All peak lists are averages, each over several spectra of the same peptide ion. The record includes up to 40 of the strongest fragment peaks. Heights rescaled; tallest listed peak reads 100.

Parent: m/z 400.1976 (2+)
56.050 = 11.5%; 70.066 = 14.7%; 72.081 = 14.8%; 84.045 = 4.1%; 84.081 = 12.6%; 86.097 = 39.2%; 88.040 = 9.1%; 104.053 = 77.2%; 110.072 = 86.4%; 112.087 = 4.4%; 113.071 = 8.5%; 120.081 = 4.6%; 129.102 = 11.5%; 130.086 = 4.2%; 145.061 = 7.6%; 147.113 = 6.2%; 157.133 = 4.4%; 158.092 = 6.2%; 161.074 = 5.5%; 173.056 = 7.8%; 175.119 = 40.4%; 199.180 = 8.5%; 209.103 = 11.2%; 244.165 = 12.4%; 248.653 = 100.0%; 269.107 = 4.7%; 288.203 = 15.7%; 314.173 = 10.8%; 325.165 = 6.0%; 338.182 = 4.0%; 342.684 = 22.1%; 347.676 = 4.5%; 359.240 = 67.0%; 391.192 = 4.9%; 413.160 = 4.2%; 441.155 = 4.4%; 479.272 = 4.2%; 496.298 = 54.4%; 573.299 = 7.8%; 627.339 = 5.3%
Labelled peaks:
* 175.119 = y1 +R
* 288.203 = y2 +I
* 359.240 = y3 +A
* 496.298 = y4 +H
* 248.653 = y4²⁺
* 627.339 = y5 +M
* 314.173 = y5²⁺
* 342.684 = y6²⁺ +G
* 173.056 = b2 +DG
* 441.155 = b4 +MH
* 158.092 = y1-NH3
* 479.272 = y4-NH3
* 88.040 = a1
* 145.061 = a2
* 413.160 = a4
* 391.192 = precursor-H2O²⁺
* 209.103 = internal HA
* 269.107 = internal MH
* 86.097 = immonium L/I
* 104.053 = immonium M
* 110.072 = immonium H
* 112.087 = immonium R-NH3
Possible peptides:
  DGMHAIR [very strong]
PTMs: none; Elemental formula: C32H54N12O10S; Bond coverage: 6 of 6; Organism: Escherichia coli; Stretches of unproven order: none

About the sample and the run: The sample analysed here came from Escherichia coli. Fragmentation method: HCD.